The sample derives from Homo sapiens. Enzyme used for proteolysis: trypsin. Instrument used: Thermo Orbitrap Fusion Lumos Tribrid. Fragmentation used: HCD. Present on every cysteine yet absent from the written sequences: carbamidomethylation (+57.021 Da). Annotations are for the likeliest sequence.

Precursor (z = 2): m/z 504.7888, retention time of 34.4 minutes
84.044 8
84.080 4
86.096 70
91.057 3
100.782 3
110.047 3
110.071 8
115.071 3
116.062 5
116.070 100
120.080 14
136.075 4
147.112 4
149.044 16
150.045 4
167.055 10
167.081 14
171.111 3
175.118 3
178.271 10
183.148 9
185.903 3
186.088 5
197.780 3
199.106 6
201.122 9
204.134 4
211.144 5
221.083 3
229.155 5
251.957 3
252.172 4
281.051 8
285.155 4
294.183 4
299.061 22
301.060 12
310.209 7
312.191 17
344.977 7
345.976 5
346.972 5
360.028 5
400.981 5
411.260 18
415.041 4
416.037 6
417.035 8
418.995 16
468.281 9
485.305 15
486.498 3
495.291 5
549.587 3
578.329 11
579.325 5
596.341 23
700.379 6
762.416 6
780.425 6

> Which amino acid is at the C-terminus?
Proline, written P.

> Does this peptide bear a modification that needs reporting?
Nope.

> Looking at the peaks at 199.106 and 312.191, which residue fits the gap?
Gap 113.085: leucine or isoleucine (L/I), residue mass 113.084.

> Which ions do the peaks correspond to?
* 116.07 = y1
* 86.10 = L/I immonium
* 596.34 = b6
* 411.26 = b4
* 312.19 = b3
* 578.33 = b6-H2O
* 201.12 = int. SI
* 468.28 = b5
* 84.04 = Q-NH3 immonium
* 199.11 = b2
* 780.43 = b8
* 762.42 = b8-H2O
* 495.29 = int. PIVGQ
* 229.16 = y2
* 186.09 = int. GQ
* 211.14 = y2-H2O
* 294.18 = b3-H2O
* 285.16 = int. VGQ
* 171.11 = a2

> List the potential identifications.
TPIVGQPSIP (0.99)

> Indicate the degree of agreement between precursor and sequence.
Computed m/z 504.7898, giving -2.1 ppm error.

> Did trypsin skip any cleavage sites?
Zero missed sites.

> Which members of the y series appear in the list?
y1 and y2.

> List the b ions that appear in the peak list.
b2, b3, b4, b5, b6 and b8.